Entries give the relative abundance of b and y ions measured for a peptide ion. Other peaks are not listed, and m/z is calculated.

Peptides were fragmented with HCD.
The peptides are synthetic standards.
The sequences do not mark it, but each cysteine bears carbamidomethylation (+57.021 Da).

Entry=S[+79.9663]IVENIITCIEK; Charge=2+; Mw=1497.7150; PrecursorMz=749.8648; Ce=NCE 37
[147.113, 150] (y1)
[276.155, 220] (y2)
[281.090, 300] (b2)
[380.158, 190] (b3)
[389.239, 220] (y3)
[549.270, 520] (y4)
[650.318, 1000] (y5)
[763.402, 930] (y6)
[876.486, 280] (y7)
[990.529, 410] (y8)
[1119.571, 470] (y9)
[1218.640, 160] (y10)

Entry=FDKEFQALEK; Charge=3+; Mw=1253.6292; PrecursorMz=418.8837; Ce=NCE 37
[147.113, 1000] (y1)
[263.103, 143] (b2)
[276.155, 714] (y2)
[389.239, 540] (y3)
[391.198, 111] (b3)
[460.277, 667] (y4)
[496.774, 32] (y8++)
[520.240, 524] (b4)
[588.335, 79] (y5)
[667.309, 95] (b5)
[735.404, 143] (y6)
[864.446, 143] (y7)

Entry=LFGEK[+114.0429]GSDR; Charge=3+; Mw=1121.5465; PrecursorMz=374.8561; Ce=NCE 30
[175.119, 240] (y1)
[261.160, 80] (b2)
[290.146, 50] (y2)
[318.181, 20] (b3)
[338.672, 120] (y5++)
[377.178, 120] (y3)
[403.194, 230] (y6++)
[431.704, 90] (y7++)
[434.199, 1000] (y4)
[505.239, 80] (y8++)
[676.337, 180] (y5)
[805.380, 100] (y6)
[862.401, 100] (y7)

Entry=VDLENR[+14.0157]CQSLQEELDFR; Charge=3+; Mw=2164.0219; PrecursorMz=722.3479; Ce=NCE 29
[175.119, 90] (y1)
[215.103, 310] (b2)
[322.187, 940] (y2)
[328.187, 120] (b3)
[437.214, 290] (y3)
[451.213, 20] (b7++)
[457.229, 40] (b4)
[468.725, 90] (y7++)
[515.243, 110] (b8++)
[550.298, 190] (y4)
[558.759, 250] (b9++)
[615.301, 70] (b10++)
[679.341, 530] (y5)
[741.389, 80] (b6)
[743.851, 30] (b12++)
[797.886, 70] (y12++)
[808.384, 1000] (y6)
[854.907, 290] (y13++)
[901.420, 110] (b7)
[919.429, 750] (y14++)
[936.442, 960] (y7)
[975.971, 570] (y15++)
[1029.478, 150] (b8)
[1033.484, 610] (y16++)
[1049.526, 250] (y8)
[1116.510, 250] (b9)
[1136.558, 190] (y9)
[1229.594, 310] (b10)

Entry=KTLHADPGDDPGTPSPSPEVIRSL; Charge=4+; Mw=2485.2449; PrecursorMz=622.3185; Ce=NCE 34
[110.071, 110] (imm H)
[132.102, 99] (y1)
[219.134, 22] (y2)
[333.682, 121] (b6++)
[343.234, 33] (b3)
[375.235, 88] (y3)
[382.208, 22] (b7++)
[407.245, 1000] (y7++)
[410.719, 33] (b8++)
[450.761, 44] (y8++)
[468.233, 66] (b9++)
[480.293, 132] (b4)
[488.319, 242] (y4)
[499.287, 165] (y9++)
[525.746, 231] (b10++)
[542.803, 33] (y10++)
[551.330, 88] (b5)
[574.273, 55] (b11++)
[587.388, 406] (y5)
[591.330, 77] (y11++)
[602.783, 209] (b12++)
[653.307, 308] (b13++)
[666.357, 428] (b6)
[701.833, 33] (b14++)
[716.430, 319] (y6)
[745.350, 33] (b15++)
[813.483, 835] (y7)
[820.431, 55] (b8)
[900.515, 187] (y8)
[935.458, 44] (b9)
[997.568, 319] (y9)
[1050.485, 220] (b10)
[1084.600, 77] (y10)
[1181.652, 77] (y11)
[1204.559, 33] (b12)
[1305.607, 44] (b13)

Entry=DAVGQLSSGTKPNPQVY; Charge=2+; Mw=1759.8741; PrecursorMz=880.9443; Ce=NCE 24
[182.081, 40] (y1)
[187.071, 230] (b2)
[281.150, 180] (y2)
[286.140, 420] (b3)
[343.161, 160] (b4)
[471.220, 420] (b5)
[506.261, 610] (y4)
[584.304, 640] (b6)
[589.296, 40] (y11++)
[628.318, 30] (b13++)
[671.336, 240] (b7)
[709.867, 50] (y13++)
[717.357, 390] (y6)
[738.378, 220] (y14++)
[740.873, 550] (b15++)
[758.368, 80] (b8)
[787.912, 150] (y15++)
[790.407, 620] (b16++)
[815.389, 50] (b9)
[845.452, 240] (y7)
[916.437, 170] (b10)
[946.499, 120] (y8)
[1003.521, 430] (y9)
[1044.532, 190] (b11)
[1090.553, 500] (y10)
[1141.585, 40] (b12)
[1177.585, 1000] (y11)
[1255.628, 400] (b13)
[1290.669, 530] (y12)
[1418.727, 60] (y13)
[1475.749, 150] (y14)

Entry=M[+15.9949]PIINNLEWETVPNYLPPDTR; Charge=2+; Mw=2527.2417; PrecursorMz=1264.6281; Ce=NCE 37
[175.119, 80] (y1)
[245.095, 190] (b2)
[276.167, 1000] (y2)
[358.180, 300] (b3)
[391.194, 50] (y3)
[471.264, 50] (b4)
[488.246, 80] (y4)
[585.307, 750] (b5)
[586.309, 170] (y10++)
[698.383, 90] (y6)
[699.349, 40] (b6)
[812.433, 20] (b7)
[861.446, 40] (y7)
[941.476, 20] (b8)
[975.489, 20] (y8)
[1072.542, 410] (y9)
[1171.611, 50] (y10)
[1272.658, 90] (y11)
[1401.701, 60] (y12)
[1587.780, 70] (y13)
[1716.823, 40] (y14)

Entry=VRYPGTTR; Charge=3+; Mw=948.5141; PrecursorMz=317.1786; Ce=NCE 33
[175.119, 420] (y1)
[256.177, 1000] (b2)
[276.167, 296] (y2)
[377.214, 259] (y3)
[419.240, 494] (b3)
[425.730, 123] (y7++)
[434.236, 420] (y4)
[531.289, 136] (y5)
[573.314, 86] (b5)

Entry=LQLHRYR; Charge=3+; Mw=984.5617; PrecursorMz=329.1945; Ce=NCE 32
[175.119, 1000] (y1)
[242.150, 100] (b2)
[247.645, 110] (y3++)
[316.175, 560] (y4++)
[338.182, 590] (y2)
[372.717, 730] (y5++)
[436.746, 740] (y6++)
[494.283, 100] (y3)
[631.342, 110] (y4)

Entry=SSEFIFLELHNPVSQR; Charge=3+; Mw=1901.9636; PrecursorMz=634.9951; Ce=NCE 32
[175.071, 310] (b2)
[175.119, 120] (y1)
[303.178, 40] (y2)
[304.114, 370] (b3)
[390.210, 290] (y3)
[419.220, 210] (y7++)
[451.182, 200] (b4)
[475.762, 140] (y8++)
[489.278, 40] (y4)
[540.283, 240] (y9++)
[564.266, 60] (b5)
[586.331, 780] (y5)
[596.825, 440] (y10++)
[670.359, 1000] (y11++)
[700.374, 580] (y6)
[726.902, 510] (y12++)
[800.436, 370] (y13++)
[837.433, 600] (y7)
[864.957, 150] (y14++)
[950.517, 250] (y8)
[1079.559, 250] (y9)
[1192.643, 90] (y10)
[1339.712, 80] (y11)

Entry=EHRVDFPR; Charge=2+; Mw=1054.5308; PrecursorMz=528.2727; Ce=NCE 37
[175.119, 580] (y1)
[267.109, 150] (b2)
[272.172, 160] (y2)
[319.156, 60] (b5++)
[395.222, 80] (y6++)
[419.240, 940] (y3)
[423.210, 90] (b3)
[463.751, 1000] (y7++)
[534.267, 110] (y4)
[633.336, 240] (y5)
[637.305, 650] (b5)
[784.374, 170] (b6)
[881.426, 40] (b7)

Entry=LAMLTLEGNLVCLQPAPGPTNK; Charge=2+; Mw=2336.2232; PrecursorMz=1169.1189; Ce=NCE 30
[185.128, 60] (b2)
[261.156, 40] (y2)
[316.169, 110] (b3)
[429.253, 30] (b4)
[459.256, 80] (y4)
[516.278, 50] (y5)
[530.301, 80] (b5)
[613.330, 1000] (y6)
[643.385, 30] (b6)
[684.367, 60] (y7)
[772.427, 30] (b7)
[781.420, 590] (y8)
[909.479, 50] (y9)
[943.492, 50] (b9)
[1022.563, 60] (y10)
[1056.576, 100] (b10)
[1155.644, 20] (b11)
[1182.594, 180] (y11)
[1281.662, 120] (y12)
[1394.746, 40] (y13)
[1508.789, 30] (y14)
[1565.810, 60] (y15)
[1694.853, 40] (y16)

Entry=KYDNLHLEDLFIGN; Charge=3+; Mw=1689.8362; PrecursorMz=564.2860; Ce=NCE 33
[133.061, 670] (y1)
[190.082, 500] (y2)
[292.166, 10] (b2)
[303.166, 70] (y3)
[386.193, 80] (b6++)
[407.193, 20] (b3)
[442.735, 60] (b7++)
[507.256, 80] (b8++)
[564.770, 1000] (b9++)
[621.312, 540] (b10++)
[634.320, 30] (b5)
[694.846, 220] (b11++)
[771.378, 50] (b6)
[884.462, 20] (b7)
[1013.505, 10] (b8)
[1128.532, 40] (b9)
[1241.616, 50] (b10)